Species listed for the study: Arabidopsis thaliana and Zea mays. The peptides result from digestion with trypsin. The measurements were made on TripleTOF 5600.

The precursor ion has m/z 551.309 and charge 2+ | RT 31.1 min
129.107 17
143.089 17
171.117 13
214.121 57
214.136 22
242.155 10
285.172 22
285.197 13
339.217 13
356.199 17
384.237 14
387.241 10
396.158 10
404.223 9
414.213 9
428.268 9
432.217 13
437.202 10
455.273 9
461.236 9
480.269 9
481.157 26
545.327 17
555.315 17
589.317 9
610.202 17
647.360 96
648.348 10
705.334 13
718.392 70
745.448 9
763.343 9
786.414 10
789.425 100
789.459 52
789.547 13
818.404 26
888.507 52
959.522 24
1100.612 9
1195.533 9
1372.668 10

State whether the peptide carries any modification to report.
The answer is no.

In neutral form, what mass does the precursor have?
1100.603 Da, the result of (m/z minus 1.00728) times 2.

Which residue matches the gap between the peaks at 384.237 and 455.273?
The residue mass of alanine (A) is 71.037, which matches the gap of 71.036.

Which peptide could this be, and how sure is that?
AAAVAAPFVER
ID confidence: confident

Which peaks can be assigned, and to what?
ion	m/z
y5	647.360
y6	718.392
y7	789.425
y8	888.507
y9	959.522
y9 2+	480.269
b3	214.121
b5	384.237
b6	455.273
internal AV	171.117
internal AAV	242.155

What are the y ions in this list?
y5, y6, y7, y8 and y9.